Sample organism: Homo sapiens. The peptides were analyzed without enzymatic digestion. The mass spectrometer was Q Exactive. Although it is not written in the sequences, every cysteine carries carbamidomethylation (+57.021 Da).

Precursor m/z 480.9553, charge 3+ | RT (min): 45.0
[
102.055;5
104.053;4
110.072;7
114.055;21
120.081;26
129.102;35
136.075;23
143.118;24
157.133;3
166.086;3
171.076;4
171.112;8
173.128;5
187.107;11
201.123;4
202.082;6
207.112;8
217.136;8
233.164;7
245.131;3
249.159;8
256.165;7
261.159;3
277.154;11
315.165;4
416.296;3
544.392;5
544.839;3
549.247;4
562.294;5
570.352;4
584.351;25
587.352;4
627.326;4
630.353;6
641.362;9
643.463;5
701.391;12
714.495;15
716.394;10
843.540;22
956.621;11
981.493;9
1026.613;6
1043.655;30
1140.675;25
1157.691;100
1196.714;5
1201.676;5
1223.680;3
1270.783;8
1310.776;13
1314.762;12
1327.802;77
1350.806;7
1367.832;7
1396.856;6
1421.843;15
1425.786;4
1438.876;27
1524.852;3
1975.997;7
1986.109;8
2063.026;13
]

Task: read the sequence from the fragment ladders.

The 3+ precursor ion, m/z 480.9553, has neutral mass 1439.844 Da.

Here is the y series, read from the C-terminus and starting from water plus a proton (19.018):
y ion 416.296: +397.278 = a gap, left open
y ion 544.392: +128.096 = K
y ion 643.463: +99.071 = V
y ion 714.495: +71.032 = A
y ion 843.540: +129.045 = E
y ion 956.621: +113.081 = L/I
y ion 1043.655: +87.034 = S
y ion 1157.691: +114.036 = N
y ion 1270.783: +113.092 = L/I
y ion 1327.802: +57.019 = G
The last y ion falls 113.05 short of MH+, which corresponds to A with the terminal +42.01

Reading from the N-terminal end, the b series starts at a proton (1.007):
b1 114.055: +113.048 = A with the terminal +42.01
b2 171.076: +57.021 = G

What the steps support is [+42.0106]-AGLNSLEAVK[397.278]; they leave the rest open. Mass does not tell L from I, so L stands for either.

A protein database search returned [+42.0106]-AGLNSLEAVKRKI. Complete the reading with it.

The gap of 397.278 is RKI, calculated 397.280.
Calculated mass 1439.846 Da; observed 1439.844 Da.

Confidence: near certain
Interpreted peaks: E immonium (102.055), b1 (114.055), int GL-28 (143.118), b2 (171.076), int GL (171.112), int SL-28 (173.128), int SL (201.123), int NS (202.082), a3 (256.165), int LNS (315.165), y3 (416.296), y4 (544.392), y10-18^2 (570.352), y5 (643.463), y6 (714.495), y7 (843.540), y8 (956.621), y9 (1043.655), y10-17 (1140.675), y10 (1157.691), y11 (1270.783), y12-17 (1310.776), y12 (1327.802)